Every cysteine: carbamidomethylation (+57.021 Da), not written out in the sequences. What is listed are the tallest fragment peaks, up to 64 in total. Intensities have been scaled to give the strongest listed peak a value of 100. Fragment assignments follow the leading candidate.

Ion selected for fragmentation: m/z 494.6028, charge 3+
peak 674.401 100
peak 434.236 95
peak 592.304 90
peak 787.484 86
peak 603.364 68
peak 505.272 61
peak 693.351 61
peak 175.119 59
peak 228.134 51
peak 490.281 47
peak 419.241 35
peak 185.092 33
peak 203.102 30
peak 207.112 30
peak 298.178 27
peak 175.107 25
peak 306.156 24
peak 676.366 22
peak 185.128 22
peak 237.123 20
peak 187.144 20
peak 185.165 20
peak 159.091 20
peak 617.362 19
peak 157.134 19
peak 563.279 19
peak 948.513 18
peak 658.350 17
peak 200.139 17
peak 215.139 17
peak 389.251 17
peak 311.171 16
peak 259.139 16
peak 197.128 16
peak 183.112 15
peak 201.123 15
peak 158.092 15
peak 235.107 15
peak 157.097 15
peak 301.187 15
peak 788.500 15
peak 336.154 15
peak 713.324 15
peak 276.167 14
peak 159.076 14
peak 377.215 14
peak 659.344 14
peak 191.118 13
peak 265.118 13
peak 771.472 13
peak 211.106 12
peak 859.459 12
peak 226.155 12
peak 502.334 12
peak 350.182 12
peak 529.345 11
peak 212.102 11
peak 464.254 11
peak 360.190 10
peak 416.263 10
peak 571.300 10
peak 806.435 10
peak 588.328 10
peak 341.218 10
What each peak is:
| m/z | ion |
|---|---|
| 158.092 | y1-17 |
| 175.119 | y1 |
| 200.139 | a2 |
| 211.106 | b2-17 |
| 228.134 | b2 |
| 259.139 | y2-17 |
| 276.167 | y2 |
| 336.154 | internal TYA |
| 341.218 | b3 |
| 360.190 | y3-17 |
| 377.215 | y3 |
| 434.236 | y4 |
| 505.272 | y5 |
| 571.300 | y11^2 |
| 592.304 | y6 |
| 658.350 | b6-18 |
| 659.344 | b6-17 |
| 676.366 | b6 |
| 693.351 | y7 |
| 806.435 | y8 |
| 859.459 | y9-18 |
Candidate: INLTYALTSAGTTR (confident)
Calculated mass: 1480.7886 Da
Matched intensity: 39%
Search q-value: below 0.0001
Taxon: Ruegeria pomeroyi
Observed mass: 1480.787 Da
Residues the ladder does not order: I1-N2, T4-A6
Further peaks fit a co-eluting peptide: IPAHLPAYDILTR (3+), giving y3 389.251, b4 419.241, y4 502.334, y5 617.362, y8 948.513

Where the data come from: The study covers Alteromonas macleodii and Ruegeria pomeroyi DSS-3. Conditions of this sample: strain: DSS-3; material: cells; medium: acetate. The peptides result from digestion with trypsin. Note that the instrument was Orbitrap Fusion.